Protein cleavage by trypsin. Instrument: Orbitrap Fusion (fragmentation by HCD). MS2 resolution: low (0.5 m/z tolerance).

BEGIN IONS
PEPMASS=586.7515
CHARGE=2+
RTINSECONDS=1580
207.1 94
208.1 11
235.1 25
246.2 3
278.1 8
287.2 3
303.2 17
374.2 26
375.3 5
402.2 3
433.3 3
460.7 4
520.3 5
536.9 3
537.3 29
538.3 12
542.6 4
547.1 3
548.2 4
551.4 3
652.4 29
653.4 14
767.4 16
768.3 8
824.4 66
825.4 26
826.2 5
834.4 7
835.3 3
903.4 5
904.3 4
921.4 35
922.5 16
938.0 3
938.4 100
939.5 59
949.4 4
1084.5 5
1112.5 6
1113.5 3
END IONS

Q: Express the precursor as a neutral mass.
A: The calculation (m/z − 1.00728) × 2 returns 1171.488 Da.

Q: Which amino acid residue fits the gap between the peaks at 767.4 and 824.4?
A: They sit 57.0 apart, and that matches glycine (G) (residue mass 57.0).

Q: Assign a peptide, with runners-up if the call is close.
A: AYNGDDYAGAR (very strong, 99%)

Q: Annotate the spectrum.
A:
m/z 246.2: y2
m/z 303.2: y3
m/z 374.2: y4
m/z 537.3: y5
m/z 652.4: y6
m/z 767.4: y7
m/z 824.4: y8
m/z 938.4: y9
m/z 551.4: y10²⁺
m/z 235.1: b2
m/z 520.3: y5-NH3
m/z 921.4: y9-NH3
m/z 1084.5: y10-NH3
m/z 207.1: a2
m/z 375.3: y4 13C
m/z 538.3: y5 13C
m/z 653.4: y6 13C
m/z 768.3: y7 13C
m/z 825.4: y8 13C
m/z 922.5: y9-NH3 13C
m/z 939.5: y9 13C

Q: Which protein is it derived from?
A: ATPase family AAA domain-containing protein At1g05910 (At1g05910, F4IAE9), residues 971 to 981; number of other genes with the same peptide: 3.